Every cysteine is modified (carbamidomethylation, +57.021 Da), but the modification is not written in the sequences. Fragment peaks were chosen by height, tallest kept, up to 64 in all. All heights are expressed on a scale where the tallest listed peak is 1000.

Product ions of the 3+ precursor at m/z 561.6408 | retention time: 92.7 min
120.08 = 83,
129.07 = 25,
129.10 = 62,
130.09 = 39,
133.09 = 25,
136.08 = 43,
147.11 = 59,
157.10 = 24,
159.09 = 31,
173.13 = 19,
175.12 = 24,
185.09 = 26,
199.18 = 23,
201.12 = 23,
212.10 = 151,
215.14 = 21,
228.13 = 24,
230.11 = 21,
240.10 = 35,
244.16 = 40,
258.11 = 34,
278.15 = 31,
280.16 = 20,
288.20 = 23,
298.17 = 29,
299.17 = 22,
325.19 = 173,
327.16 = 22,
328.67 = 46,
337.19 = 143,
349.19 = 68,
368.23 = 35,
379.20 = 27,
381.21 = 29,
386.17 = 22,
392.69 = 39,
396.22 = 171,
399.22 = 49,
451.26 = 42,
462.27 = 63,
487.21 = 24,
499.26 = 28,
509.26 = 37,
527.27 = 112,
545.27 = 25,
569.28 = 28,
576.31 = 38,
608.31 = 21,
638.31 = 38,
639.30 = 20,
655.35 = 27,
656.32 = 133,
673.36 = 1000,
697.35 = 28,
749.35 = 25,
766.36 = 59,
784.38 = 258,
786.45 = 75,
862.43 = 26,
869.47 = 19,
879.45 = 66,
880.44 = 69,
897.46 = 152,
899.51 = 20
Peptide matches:
* SPLTQEQLIPNLAMK (confidence 98%)
Calculated monoisotopic mass: 1681.9073 Da | Protein: E3 ubiquitin-protein ligase CHIP (STUB1, Q9UNE7) | Taxon: Homo sapiens | Order not shown by the fragments: S1-P2
Identified fragments: y1-H2O (129.10); y1-NH3 (130.09); y1 (147.11); a2 (157.10); b2 (185.09); internal PN (212.10); internal LT (215.14); internal NL (228.13); internal TQ (230.11); internal QE-H2O (240.10); internal QE (258.11); y2 (278.15); b3-H2O (280.16); b3 (298.17); internal NLA (299.17); internal IPN (325.19); y6 2+ (337.19); y3 (349.19); b4-H2O (381.21); internal QEQ (386.17); internal PNLA (396.22); b4 (399.22); y4 (462.27); internal TQEQ (487.21); b5 (527.27); y5 (576.31); b6-H2O (638.31); b6 (656.32); y6 (673.36); internal PLTQEQ (697.35); b7-H2O (766.36); b7 (784.38); y7 (786.45); b8-H2O (879.45); b8-NH3 (880.44); b8 (897.46)

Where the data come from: Sample from Homo sapiens. The sample: run type: fraction series; strain: HEK293; material: cells; dose: 1 mg peptide; fraction: 03. The sample was digested using trypsin. Fragmentation by HCD.